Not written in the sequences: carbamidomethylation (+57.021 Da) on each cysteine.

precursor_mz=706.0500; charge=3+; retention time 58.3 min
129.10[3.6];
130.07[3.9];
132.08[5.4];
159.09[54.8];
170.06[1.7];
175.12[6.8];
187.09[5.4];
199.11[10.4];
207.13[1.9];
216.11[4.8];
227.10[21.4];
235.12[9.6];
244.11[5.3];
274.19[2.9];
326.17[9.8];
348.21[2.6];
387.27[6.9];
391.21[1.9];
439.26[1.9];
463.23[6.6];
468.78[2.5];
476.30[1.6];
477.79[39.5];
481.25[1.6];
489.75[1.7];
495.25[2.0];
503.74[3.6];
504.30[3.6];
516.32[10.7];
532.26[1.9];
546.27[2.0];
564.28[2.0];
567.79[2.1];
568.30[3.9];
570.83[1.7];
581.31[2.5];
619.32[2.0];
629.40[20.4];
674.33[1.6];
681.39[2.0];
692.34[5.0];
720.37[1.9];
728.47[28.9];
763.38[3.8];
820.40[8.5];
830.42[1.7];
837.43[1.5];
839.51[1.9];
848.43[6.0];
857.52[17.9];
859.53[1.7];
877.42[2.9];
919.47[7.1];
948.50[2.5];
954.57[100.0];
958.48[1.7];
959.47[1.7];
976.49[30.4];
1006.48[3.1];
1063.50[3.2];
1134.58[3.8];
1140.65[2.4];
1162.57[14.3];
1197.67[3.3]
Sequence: GVPHIDTQAGWPEVLELVR - 0.99
Mods: none; Calculated monoisotopic mass: 2115.1113 Da; Intensity explained: 88%; Residues the ladder does not order: G1-H4, I5-D6
Peaks accounted for:
129.10[3.6] = a2;
130.07[3.9] = ?;
132.08[5.4] = ?;
159.09[54.8] = imm(W);
170.06[1.7] = ?;
175.12[6.8] = y1;
187.09[5.4] = ?;
199.11[10.4] = internal PE-CO;
207.13[1.9] = internal PH-CO;
216.11[4.8] = internal GW-CO;
227.10[21.4] = internal PE;
235.12[9.6] = internal PH;
244.11[5.3] = internal GW;
274.19[2.9] = y2;
326.17[9.8] = internal PEV;
348.21[2.6] = internal PHI;
387.27[6.9] = y3;
391.21[1.9] = b4;
439.26[1.9] = internal PEVL;
463.23[6.6] = internal PHID;
468.78[2.5] = y8-H2O++;
476.30[1.6] = ?;
477.79[39.5] = y8++;
481.25[1.6] = ?;
489.75[1.7] = ?;
495.25[2.0] = ?;
503.74[3.6] = ?;
504.30[3.6] = ?;
516.32[10.7] = y4;
532.26[1.9] = ?;
546.27[2.0] = ?;
564.28[2.0] = internal PHIDT;
567.79[2.1] = ?;
568.30[3.9] = internal PEVLE;
570.83[1.7] = y9++;
581.31[2.5] = ?;
619.32[2.0] = b6;
629.40[20.4] = y5;
674.33[1.6] = ?;
681.39[2.0] = internal PEVLEL;
692.34[5.0] = internal PHIDTQ;
720.37[1.9] = b7;
728.47[28.9] = y6;
763.38[3.8] = ?;
820.40[8.5] = ?;
830.42[1.7] = b8-H2O;
837.43[1.5] = ?;
839.51[1.9] = y7-H2O;
848.43[6.0] = b8;
857.52[17.9] = y7;
859.53[1.7] = ?;
877.42[2.9] = ?;
919.47[7.1] = b9;
948.50[2.5] = a10;
954.57[100.0] = y8;
958.48[1.7] = b10-H2O;
959.47[1.7] = b10-NH3;
976.49[30.4] = b10;
1006.48[3.1] = ?;
1063.50[3.2] = ?;
1134.58[3.8] = a11;
1140.65[2.4] = y9;
1162.57[14.3] = b11;
1197.67[3.3] = y10

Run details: Material from Homo sapiens was analysed. For these spectra the fragmentation method was HCD.